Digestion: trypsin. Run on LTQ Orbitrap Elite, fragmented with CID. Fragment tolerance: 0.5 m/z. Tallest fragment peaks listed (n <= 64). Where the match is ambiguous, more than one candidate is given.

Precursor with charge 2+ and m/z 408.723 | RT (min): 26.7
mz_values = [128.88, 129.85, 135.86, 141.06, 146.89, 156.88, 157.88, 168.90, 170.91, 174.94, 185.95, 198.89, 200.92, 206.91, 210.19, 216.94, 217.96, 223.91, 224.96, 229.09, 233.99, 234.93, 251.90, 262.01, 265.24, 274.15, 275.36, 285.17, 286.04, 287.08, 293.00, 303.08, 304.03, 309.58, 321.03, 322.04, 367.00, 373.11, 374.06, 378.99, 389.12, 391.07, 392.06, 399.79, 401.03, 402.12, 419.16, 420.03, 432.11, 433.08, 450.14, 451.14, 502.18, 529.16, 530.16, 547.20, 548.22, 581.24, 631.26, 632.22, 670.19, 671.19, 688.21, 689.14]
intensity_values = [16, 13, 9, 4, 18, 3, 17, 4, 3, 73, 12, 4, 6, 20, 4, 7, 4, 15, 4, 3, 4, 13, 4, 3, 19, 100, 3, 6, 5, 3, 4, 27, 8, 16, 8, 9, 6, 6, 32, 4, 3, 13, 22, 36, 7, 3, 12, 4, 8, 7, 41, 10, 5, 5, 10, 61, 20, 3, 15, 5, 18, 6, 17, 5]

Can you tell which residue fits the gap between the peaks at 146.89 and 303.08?
The gap comes to 156.19. The residue that fits is arginine (R), residue mass 156.10.

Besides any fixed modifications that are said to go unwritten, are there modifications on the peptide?
Yes: cyclisation to pyroglutamate on the N-terminus.

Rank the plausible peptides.
(-17.03)-QSAPFRK (confidence 99%)

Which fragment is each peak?
  146.89 y(1)+ +K
  303.08 y(2)+ +R
  450.14 y(3)+ +F
  547.20 y(4)+ +P
  274.15 y(4)++
  309.58 y(5)++ +A
  198.89 b(2)+ +(-17.03)-QS
  367.00 b(4)+ +AP
  670.19 b(6)+ +FR
  285.17 y(2)-H2O+
  432.11 y(3)-H2O+
  529.16 y(4)-H2O+
  530.16 y(4)-NH3+
  251.90 b(3)-H2O+
  170.91 a(2)+
  399.79 parent-H2O++
  451.14 y(3)+ isotope
  548.22 y(4)+ isotope
  671.19 b(6)+ isotope